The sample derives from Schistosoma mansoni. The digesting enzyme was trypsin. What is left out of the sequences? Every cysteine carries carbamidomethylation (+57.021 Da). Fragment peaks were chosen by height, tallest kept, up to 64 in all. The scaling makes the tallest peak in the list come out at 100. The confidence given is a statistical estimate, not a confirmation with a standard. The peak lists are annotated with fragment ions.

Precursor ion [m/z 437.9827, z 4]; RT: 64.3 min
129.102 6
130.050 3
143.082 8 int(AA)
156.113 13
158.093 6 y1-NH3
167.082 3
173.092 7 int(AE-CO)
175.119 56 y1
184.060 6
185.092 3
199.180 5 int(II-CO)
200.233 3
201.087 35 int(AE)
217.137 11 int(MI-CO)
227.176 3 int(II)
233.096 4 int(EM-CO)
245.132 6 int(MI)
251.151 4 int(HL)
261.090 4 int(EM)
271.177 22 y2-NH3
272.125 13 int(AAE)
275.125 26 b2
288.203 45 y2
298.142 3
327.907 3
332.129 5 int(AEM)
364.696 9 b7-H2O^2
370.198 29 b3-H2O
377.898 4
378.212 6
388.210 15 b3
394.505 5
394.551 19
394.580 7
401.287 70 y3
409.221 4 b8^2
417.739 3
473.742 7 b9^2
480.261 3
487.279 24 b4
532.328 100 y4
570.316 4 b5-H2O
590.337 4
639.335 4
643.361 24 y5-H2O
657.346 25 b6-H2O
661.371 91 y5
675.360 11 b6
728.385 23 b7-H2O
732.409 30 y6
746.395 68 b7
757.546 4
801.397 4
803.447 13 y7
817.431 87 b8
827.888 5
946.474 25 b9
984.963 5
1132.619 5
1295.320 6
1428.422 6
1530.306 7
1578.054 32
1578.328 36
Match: HHLVTSAAEAAEMIIR - 99%
Calculated monoisotopic mass: 1747.9039 Da
Precursor mass error: -1.3 ppm
Backbone bonds with an ion: 13 of 15
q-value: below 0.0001
Protein match: T-complex protein 1 subunit beta (G4VQK1)
Organism: Schistosoma mansoni
Observed mass: 1747.902 Da
Stretches of unproven order: T5-S6